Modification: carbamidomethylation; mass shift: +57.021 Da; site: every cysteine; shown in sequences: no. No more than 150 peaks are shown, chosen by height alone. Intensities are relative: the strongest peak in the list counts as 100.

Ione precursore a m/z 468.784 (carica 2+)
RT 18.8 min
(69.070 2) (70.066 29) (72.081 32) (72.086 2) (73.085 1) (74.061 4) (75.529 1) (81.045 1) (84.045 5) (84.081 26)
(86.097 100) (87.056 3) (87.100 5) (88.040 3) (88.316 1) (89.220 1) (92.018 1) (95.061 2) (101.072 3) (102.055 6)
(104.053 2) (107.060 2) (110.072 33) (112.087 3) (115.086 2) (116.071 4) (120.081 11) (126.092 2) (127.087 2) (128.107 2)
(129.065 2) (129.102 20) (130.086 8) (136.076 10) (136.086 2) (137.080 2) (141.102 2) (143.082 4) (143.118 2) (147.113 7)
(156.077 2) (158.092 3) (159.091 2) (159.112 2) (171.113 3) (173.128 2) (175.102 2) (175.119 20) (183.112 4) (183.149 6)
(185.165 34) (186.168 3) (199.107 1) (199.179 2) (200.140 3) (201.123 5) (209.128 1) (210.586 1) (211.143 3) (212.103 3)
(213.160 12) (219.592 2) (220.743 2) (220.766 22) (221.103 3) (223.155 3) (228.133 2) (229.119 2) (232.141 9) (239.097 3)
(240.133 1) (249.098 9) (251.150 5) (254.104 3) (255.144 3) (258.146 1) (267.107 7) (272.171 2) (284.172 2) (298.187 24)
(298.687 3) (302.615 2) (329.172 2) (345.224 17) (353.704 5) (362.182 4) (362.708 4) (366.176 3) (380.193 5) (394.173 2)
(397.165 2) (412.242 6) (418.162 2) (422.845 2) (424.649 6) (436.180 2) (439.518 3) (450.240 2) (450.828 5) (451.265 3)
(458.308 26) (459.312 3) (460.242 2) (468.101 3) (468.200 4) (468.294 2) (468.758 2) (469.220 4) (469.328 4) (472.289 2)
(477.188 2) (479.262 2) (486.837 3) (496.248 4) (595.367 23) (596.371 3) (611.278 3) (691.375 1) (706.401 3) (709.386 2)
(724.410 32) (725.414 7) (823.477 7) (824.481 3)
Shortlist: {"IVEHLLGR": "near certain, 99%"}
Chemical formula: C42H73N13O11
Explained intensity: 61%
From protein: Protein DJ-1 (PF3D7_0627500, C6KTB1)
Position in protein: 164-171
Precursor neutral mass: 935.553 Da
Annotation: 175.119 -> y1+; 232.141 -> y2+; 345.224 -> y3+; 458.308 -> y4+; 595.367 -> y5+; 298.187 -> y5++; 724.410 -> y6+; 362.708 -> y6++; 823.477 -> y7+; 412.242 -> y7++; 213.160 -> b2+; 479.262 -> b4+; 240.133 -> b4++; 158.092 -> y1-NH3+; 706.401 -> y6-H2O+; 353.704 -> y6-H2O++; 185.165 -> a2+; 451.265 -> a4+; 143.118 -> int. LG-CO; 171.113 -> int. LG; 201.123 -> int. VE-CO; 223.155 -> int. HL-CO; 229.119 -> int. VE; 249.098 -> int. EH-H2O; 251.150 -> int. HL; 267.107 -> int. EH; 362.182 -> int. EHL-H2O; 366.176 -> int. VEH; 380.193 -> int. EHL; 72.081 -> immonium V; 84.045 -> immonium E-H2O; 86.097 -> immonium L/I; 102.055 -> immonium E; 110.072 -> immonium H; 112.087 -> immonium R-NH3; 73.085 -> immonium V 13C; 87.100 -> immonium L/I 13C; 186.168 -> a2+ 13C; 298.687 -> y5++ 13C; 459.312 -> y4+ 13C; 596.371 -> y5+ 13C; 725.414 -> y6+ 13C; 824.481 -> y7+ 13C

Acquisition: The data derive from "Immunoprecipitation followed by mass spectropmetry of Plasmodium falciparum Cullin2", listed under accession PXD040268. The sample originates from Plasmodium falciparum 3D7. The sample: material: asexual blood-stage parasites (saponin-isolated); genotype: PfCullin-2-cDDHA knock-in (HA-tagged); treatment: bait PfCullin-2-HA; extract: anti-HA immunoprecipitate. Digestion: trypsin. Acquired on Q Exactive HF with HCD.